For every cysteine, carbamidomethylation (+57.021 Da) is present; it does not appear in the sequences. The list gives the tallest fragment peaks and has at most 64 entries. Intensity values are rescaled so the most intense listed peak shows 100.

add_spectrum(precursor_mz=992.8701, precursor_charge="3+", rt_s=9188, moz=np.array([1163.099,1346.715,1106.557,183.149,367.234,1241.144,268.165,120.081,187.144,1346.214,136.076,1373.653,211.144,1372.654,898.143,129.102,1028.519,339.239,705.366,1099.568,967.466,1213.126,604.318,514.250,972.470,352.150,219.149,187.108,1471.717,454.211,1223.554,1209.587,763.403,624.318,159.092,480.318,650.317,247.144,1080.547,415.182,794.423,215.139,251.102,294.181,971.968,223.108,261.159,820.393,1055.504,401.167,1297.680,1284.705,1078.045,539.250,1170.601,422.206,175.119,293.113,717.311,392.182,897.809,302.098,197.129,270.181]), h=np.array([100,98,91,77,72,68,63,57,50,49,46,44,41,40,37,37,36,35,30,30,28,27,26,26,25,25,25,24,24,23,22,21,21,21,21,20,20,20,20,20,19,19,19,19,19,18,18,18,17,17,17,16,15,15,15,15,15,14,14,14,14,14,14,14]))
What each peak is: no assignments
Shortlist: unknown
Measured neutral mass: 2975.588 Da

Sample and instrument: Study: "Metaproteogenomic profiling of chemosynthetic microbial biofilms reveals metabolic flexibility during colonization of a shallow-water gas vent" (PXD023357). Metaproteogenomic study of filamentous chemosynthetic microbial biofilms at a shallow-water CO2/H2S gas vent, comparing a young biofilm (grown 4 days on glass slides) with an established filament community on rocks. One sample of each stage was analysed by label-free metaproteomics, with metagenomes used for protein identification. Experimental condition: organism: microbial mat metagenome (Epsilon- and Gammaproteobacteria); material: filamentous microbial biofilm; setting: shallow-water marine gas vent, about 3 m depth; extract: total protein, Laemmli buffer and urea, in-gel trypsin digest; method: label-free nanoLC-MS/MS, C18, Q Exactive HF, data-dependent acquisition. Cleavage enzyme: trypsin.